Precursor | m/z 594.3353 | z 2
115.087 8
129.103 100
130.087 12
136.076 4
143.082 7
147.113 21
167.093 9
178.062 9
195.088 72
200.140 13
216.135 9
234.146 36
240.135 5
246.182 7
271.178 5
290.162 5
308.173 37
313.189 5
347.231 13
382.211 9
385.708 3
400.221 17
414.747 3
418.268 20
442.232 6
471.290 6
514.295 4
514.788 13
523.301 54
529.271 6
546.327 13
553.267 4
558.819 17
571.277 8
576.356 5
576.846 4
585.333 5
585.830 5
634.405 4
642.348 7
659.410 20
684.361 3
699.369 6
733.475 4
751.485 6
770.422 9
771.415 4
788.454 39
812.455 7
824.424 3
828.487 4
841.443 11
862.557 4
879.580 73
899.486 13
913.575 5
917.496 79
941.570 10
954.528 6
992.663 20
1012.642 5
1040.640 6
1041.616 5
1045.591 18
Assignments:
147.11,y1
234.15,y2
347.23,y3
418.27,y4
546.33,y5
659.41,y6
788.45,y7
917.50,y8
1045.59,y9
523.30,y9++
558.82,y10++
143.08,b2
271.18,b3
400.22,b4
642.35,b6
385.71,b7++
841.44,b8
954.53,b9
129.10,y1-H2O
130.09,y1-NH3
216.14,y2-H2O
899.49,y8-H2O
514.30,y9-H2O++
514.79,y9-NH3++
382.21,b4-H2O
824.42,b8-NH3
115.09,a2
585.33,parent-H2O++
585.83,parent-NH3++
200.14,int AK
313.19,int LQA
442.23,int ELQA
Matches:
#1 AAKEELQALSK (99%)
Chemical formula: C51H90N14O18
Monoisotopic mass: 1186.6558 Da
Error: +0.2 ppm
Explained intensity: 62%
Bond coverage: 10 of 10
Precursor neutral mass: 1186.656 Da
Probable second peptide in the scan: GHLPARPVIVK, 2+, precursor 593.87. Ions: b2 195.09, y2 246.18, b3 308.17, b8 828.49, y8 879.58, b9 941.57, y9 992.66, b10 1040.64

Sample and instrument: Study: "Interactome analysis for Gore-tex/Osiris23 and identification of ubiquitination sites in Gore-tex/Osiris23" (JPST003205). The sample was obtained from Drosophila melanogaster. Recorded for this sample: strain: Schneider 2 (S2) cells; material: cultured cells; medium: Sf-900II serum-free medium. Enzyme: trypsin.